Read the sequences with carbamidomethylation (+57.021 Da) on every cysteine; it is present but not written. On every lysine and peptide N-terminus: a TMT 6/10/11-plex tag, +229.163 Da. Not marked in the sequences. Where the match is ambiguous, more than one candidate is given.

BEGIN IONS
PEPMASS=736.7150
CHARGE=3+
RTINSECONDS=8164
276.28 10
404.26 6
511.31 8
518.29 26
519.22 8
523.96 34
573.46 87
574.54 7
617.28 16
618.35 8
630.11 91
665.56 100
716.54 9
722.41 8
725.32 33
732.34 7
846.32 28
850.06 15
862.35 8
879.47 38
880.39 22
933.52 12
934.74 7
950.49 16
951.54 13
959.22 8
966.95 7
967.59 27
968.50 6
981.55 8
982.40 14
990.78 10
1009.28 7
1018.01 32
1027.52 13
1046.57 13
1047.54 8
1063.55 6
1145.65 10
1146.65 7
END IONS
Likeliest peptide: NQN[+0.9840]GGTMIVLAFDVNQTR
Conf.: 65%
Lower-ranked matches: N[+0.9840]QNGGTMIVLAFDVNQTR 20%; NQ[+0.9840]NGGTMIVLAFDVNQTR 10%
Same sequence; the site is what is uncertain.
Protein match: Cytoplasmic dynein 2 heavy chain 1 (PAPYR_7168, A0ABQ8UDJ7)
Precursor neutral mass: 2207.123 Da
Fragment matches for the first candidate: 665.56 b11++ | 630.11 b10++ | 573.46 b9++ | 879.47 y7 | 1018.01 b17++ | 846.32 b14++ | 518.29 y4 | 880.39 y7 isotope | 617.28 y5 | 950.49 y8 | 1046.57 b8 | 276.28 y2 | 1145.65 b9 | 862.35 y7-NH3 | 519.22 y4 isotope | 1047.54 b8 isotope | 618.35 y5 isotope | 732.34 y6 | 1146.65 b9 isotope | 966.95 b16++ | 404.26 y3 | 1063.55 y9

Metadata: Taxon: Paratrimastix pyriformis. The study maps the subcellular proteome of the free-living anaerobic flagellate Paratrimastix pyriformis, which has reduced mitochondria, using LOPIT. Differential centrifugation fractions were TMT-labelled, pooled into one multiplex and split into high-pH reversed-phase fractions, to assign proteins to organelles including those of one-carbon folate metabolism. Conditions of this sample: material: cells; tmt channels: differential centrifugation subcellular fractions (LOPIT). Cleaved with trypsin. Spectra from Orbitrap Fusion, fragmentation method CID. The fragment scans are low resolution (about ±0.5 m/z).